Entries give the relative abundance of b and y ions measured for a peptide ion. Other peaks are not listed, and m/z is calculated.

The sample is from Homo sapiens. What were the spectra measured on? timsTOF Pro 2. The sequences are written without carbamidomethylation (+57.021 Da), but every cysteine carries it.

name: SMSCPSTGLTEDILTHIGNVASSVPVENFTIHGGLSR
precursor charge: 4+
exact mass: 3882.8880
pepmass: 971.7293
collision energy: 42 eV
* peak 306.112 / 50 = b3
* peak 313.672 / 48 = y6^2
* peak 420.738 / 25 = y8^2
* peak 432.257 / 22 = y4
* peak 466.142 / 42 = b4
* peak 489.278 / 34 = y5
* peak 494.272 / 10 = y9^2
* peak 626.337 / 22 = y6
* peak 713.875 / 45 = y13^2
* peak 751.275 / 44 = b7
* peak 840.469 / 22 = y8
* peak 850.442 / 42 = y16^2
* peak 885.960 / 100 = y17^2
* peak 921.380 / 44 = b9
* peak 935.495 / 27 = y18^2
* peak 950.943 / 58 = b18^2
* peak 987.537 / 44 = y9
* peak 1021.027 / 21 = y20^2
* peak 1077.569 / 88 = y21^2
* peak 1230.623 / 9 = y11
* peak 1426.744 / 61 = y13
END

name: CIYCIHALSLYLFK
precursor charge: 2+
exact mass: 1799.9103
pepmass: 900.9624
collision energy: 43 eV
* peak 274.122 / 44 = b2
* peak 294.181 / 57 = y2
* peak 407.265 / 100 = y3
* peak 437.185 / 95 = b3
* peak 570.329 / 39 = y4
* peak 597.216 / 32 = b4
* peak 683.413 / 43 = y5
* peak 710.300 / 39 = b5
* peak 770.445 / 31 = y6
* peak 847.359 / 36 = b6
* peak 883.529 / 63 = y7
* peak 918.396 / 21 = b7
* peak 954.566 / 46 = y8
* peak 1031.480 / 24 = b8
* peak 1091.625 / 96 = y9
* peak 1118.512 / 15 = b9
* peak 1204.709 / 43 = y10
* peak 1231.596 / 8 = b10
* peak 1364.740 / 25 = y11
* peak 1394.660 / 80 = b11
* peak 1507.744 / 9 = b12
* peak 1527.803 / 9 = y12
END

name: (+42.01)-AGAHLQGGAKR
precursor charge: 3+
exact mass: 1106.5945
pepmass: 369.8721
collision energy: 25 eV
* peak 303.214 / 25 = y2
* peak 365.222 / 69 = y7^2
* peak 374.251 / 15 = y3
* peak 431.272 / 84 = y4
* peak 433.751 / 78 = y8^2
* peak 488.294 / 97 = y5
* peak 497.781 / 54 = y10^2
* peak 616.353 / 58 = y6
* peak 729.437 / 100 = y7
END

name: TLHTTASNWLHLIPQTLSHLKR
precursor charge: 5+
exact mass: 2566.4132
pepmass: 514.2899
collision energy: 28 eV
* peak 215.139 / 14 = b2
* peak 277.182 / 27 = y4^2
* peak 320.698 / 100 = y5^2
* peak 352.198 / 13 = b3
* peak 377.240 / 67 = y6^2
* peak 416.298 / 82 = y3
* peak 540.320 / 30 = y9^2
* peak 553.357 / 29 = y4
* peak 596.862 / 42 = y10^2
* peak 625.330 / 12 = b6
* peak 631.817 / 64 = b11^2
* peak 640.389 / 42 = y5
* peak 721.933 / 34 = y12^2
* peak 744.902 / 63 = b13^2
* peak 753.473 / 37 = y6
* peak 854.521 / 27 = y7
* peak 982.579 / 13 = y8
* peak 1012.485 / 12 = b9
* peak 1079.632 / 30 = y9
* peak 1192.716 / 61 = y10
* peak 1305.800 / 87 = y11
* peak 1442.859 / 13 = y12
END

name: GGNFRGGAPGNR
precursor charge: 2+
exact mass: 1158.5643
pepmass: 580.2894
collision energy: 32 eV
* peak 532.263 / 100 = b5
* peak 571.295 / 15 = y6
* peak 628.316 / 69 = y7
* peak 717.343 / 94 = b8
* peak 985.460 / 33 = b11
* peak 1045.529 / 74 = y10
END

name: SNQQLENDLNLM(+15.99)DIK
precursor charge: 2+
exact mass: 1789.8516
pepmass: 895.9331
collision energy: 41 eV
* peak 260.197 / 32 = y2
* peak 330.141 / 56 = b3
* peak 375.224 / 49 = y3
* peak 458.199 / 57 = b4
* peak 522.259 / 76 = y4
* peak 571.283 / 73 = b5
* peak 635.343 / 43 = y5
* peak 700.326 / 49 = b6
* peak 749.386 / 79 = y6
* peak 862.470 / 21 = y7
* peak 977.497 / 31 = y8
* peak 1091.540 / 13 = y9
* peak 1220.583 / 100 = y10
* peak 1269.607 / 11 = b11
* peak 1333.667 / 81 = y11
* peak 1531.669 / 11 = b13
END

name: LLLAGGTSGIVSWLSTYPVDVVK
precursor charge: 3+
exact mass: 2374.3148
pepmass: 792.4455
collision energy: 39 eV
* peak 246.181 / 100 = y2
* peak 340.259 / 82 = b3
* peak 460.277 / 64 = y4
* peak 504.274 / 16 = y9^2
* peak 559.345 / 66 = y5
* peak 626.387 / 51 = b7
* peak 656.398 / 38 = y6
* peak 770.441 / 56 = b9
* peak 819.461 / 16 = y7
* peak 883.525 / 38 = b10
* peak 920.509 / 44 = y8
* peak 982.593 / 36 = b11
* peak 1007.541 / 77 = y9
* peak 1069.625 / 38 = b12
* peak 1120.625 / 16 = y10
* peak 1492.805 / 100 = y13
END